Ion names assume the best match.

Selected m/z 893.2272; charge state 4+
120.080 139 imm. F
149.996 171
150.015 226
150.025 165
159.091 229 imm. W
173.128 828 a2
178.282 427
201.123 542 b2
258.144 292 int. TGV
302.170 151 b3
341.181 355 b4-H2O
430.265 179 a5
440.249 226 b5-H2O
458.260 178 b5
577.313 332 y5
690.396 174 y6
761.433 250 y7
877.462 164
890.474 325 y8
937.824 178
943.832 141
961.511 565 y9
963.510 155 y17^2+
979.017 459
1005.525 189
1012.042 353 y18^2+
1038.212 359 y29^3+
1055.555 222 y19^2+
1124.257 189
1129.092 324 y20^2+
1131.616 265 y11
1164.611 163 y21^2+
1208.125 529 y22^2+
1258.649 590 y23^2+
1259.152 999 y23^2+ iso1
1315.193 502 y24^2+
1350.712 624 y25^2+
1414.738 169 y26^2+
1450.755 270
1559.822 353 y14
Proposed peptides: {"SLTGVVNAQALTSAFSPHTKPW[Dioxidation]IGLAEALGTLMR": "strong"}
Modified residues: dioxidation on W22
Calculated monoisotopic mass: 3568.8712 Da
Mass error: +2.4 ppm
Cleavages seen: 20 of 33
Protein: D-3-phosphoglycerate dehydrogenase (PHGDH, O43175)
Position in protein: 311-344
Precursor neutral mass: 3568.880 Da
Residues the ladder does not order: S1-L2, G4-V5, V6-A8, H18-K20, P21-I23, G24-L25, G30-R34

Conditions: Sample from Homo sapiens. Recorded for this sample: strain: U2OS; material: cells; genotype: overexpression of TMEM55B-GFP; extract: GFP immunoprecipitation, gel bands. Enzymatic digestion was performed using trypsin. Instrument: Orbitrap Fusion Lumos (fragmentation by HCD).